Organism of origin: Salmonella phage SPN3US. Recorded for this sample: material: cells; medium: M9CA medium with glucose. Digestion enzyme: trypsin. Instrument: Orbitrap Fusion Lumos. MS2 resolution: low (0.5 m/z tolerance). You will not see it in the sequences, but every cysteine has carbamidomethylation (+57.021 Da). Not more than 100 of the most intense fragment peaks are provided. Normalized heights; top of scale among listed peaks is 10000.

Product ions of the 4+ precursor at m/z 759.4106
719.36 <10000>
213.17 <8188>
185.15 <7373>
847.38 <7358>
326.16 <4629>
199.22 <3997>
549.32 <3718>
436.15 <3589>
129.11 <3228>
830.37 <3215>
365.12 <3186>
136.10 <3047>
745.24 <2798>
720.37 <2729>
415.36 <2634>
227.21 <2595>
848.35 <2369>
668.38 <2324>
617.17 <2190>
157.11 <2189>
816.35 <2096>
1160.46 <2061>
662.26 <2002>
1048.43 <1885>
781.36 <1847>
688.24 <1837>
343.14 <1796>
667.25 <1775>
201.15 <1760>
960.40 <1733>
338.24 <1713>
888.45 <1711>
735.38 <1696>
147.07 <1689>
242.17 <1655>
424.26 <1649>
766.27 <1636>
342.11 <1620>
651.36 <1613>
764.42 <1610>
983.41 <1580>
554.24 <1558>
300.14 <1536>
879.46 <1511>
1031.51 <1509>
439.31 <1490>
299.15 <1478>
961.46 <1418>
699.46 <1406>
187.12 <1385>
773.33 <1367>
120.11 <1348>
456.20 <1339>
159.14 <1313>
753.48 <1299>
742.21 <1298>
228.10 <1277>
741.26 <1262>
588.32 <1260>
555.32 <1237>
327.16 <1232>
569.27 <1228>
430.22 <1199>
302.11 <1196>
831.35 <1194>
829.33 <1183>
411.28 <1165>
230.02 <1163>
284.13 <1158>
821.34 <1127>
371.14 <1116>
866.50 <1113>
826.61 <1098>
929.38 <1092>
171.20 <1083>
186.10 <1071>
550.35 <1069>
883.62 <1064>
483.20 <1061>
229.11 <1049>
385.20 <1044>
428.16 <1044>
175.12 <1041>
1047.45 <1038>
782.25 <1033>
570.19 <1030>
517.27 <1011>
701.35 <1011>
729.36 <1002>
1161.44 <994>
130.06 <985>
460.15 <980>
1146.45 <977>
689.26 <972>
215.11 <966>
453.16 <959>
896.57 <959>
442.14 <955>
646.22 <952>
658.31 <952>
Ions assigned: 719.36 -> y7+ | 213.17 -> b2+ | 185.15 -> a2+ | 847.38 -> y8+ | 326.16 -> b3+ | 549.32 -> y5+ | 436.15 -> y4+ | 129.11 -> y1-H2O+ | 830.37 -> y8-NH3+ | 365.12 -> y3+ | 136.10 -> immonium Y | 720.37 -> y7+ isotope | 848.35 -> y8+ isotope | 668.38 -> b6+ | 662.26 -> y6+ | 781.36 -> b7+ | 960.40 -> y9+ | 888.45 -> y17++ or b16++ | 147.07 -> y1+ | 764.42 -> b7-NH3+ | 983.41 -> b9+ | 554.24 -> b5+ | 1031.51 -> y10+ | 439.31 -> b4+ | 831.35 -> y8-NH3+ isotope | 411.28 -> a4+ | 550.35 -> y5+ isotope | 782.25 -> b7+ isotope | 701.35 -> y7-H2O+ | 1146.45 -> b10+
Leading candidate: VLLLDNLSDYIKPGM(ox)SVEAIQGIIASMK, 0.99
Elemental formula: C135H228N32O42S2 | Calculated monoisotopic mass: 3033.6130 Da | Precursor mass error: +0.1 ppm | Bond coverage: 17 of 27 | Neutral mass: 3033.613 Da | Residues the ladder does not order: V1-L2, S8-D9, I11-E18, S26-M27